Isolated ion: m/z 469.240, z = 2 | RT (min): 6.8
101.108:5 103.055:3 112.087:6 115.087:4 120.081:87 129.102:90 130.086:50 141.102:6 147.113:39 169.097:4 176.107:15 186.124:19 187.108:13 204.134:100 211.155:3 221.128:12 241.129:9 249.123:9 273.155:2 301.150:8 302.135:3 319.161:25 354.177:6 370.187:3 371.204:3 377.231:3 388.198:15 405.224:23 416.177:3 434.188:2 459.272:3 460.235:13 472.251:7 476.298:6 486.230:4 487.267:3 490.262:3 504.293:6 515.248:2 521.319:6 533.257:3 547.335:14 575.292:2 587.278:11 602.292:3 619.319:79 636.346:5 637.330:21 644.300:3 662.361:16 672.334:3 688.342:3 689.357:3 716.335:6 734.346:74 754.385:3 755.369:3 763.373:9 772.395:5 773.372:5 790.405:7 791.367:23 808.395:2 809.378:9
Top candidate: FTRVDN(deam)GK
Confidence: 0.99
Mods: deamidation on N6; Molecular formula: C40H64N12O14; Intensity explained: 82%; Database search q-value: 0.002; Organism: Mus musculus; Observed mass: 936.465 Da; Residues the ladder does not order: none
Fragment assignments:
m/z 147.113: y1+ +K
m/z 204.134: y2+ +G
m/z 319.161: y3+ +N(deam)
m/z 434.188: y4+ +D
m/z 533.257: y5+ +V
m/z 689.357: y6+ +R
m/z 790.405: y7+ +T
m/z 249.123: b2+ +FT
m/z 405.224: b3+ +R
m/z 504.293: b4+ +V
m/z 619.319: b5+ +D
m/z 734.346: b6+ +N(deam)
m/z 791.367: b7+ +G
m/z 129.102: y1-H2O+
m/z 130.086: y1-NH3+
m/z 186.124: y2-H2O+
m/z 187.108: y2-NH3+
m/z 301.150: y3-H2O+
m/z 302.135: y3-NH3+
m/z 416.177: y4-H2O+
m/z 515.248: y5-H2O+
m/z 672.334: y6-NH3+
m/z 772.395: y7-H2O+
m/z 388.198: b3-NH3+
m/z 487.267: b4-NH3+
m/z 602.292: b5-NH3+
m/z 716.335: b6-H2O+
m/z 221.128: a2+
m/z 377.231: a3+
m/z 476.298: a4+
m/z 763.373: a7+
m/z 460.235: parent-H2O++
m/z 371.204: internal RVD
m/z 472.251: internal TRVD
m/z 486.230: internal RVDN(deam)
m/z 101.108: imm K
m/z 112.087: imm R-NH3
m/z 120.081: imm F

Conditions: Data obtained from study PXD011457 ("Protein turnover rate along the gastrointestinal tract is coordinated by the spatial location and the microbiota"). Sample: Mus musculus. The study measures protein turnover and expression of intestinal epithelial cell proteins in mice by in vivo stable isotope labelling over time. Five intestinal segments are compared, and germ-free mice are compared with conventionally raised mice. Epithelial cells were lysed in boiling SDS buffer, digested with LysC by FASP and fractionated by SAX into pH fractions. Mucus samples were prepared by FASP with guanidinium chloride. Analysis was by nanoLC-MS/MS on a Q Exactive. MS2 fragmentation method: HCD.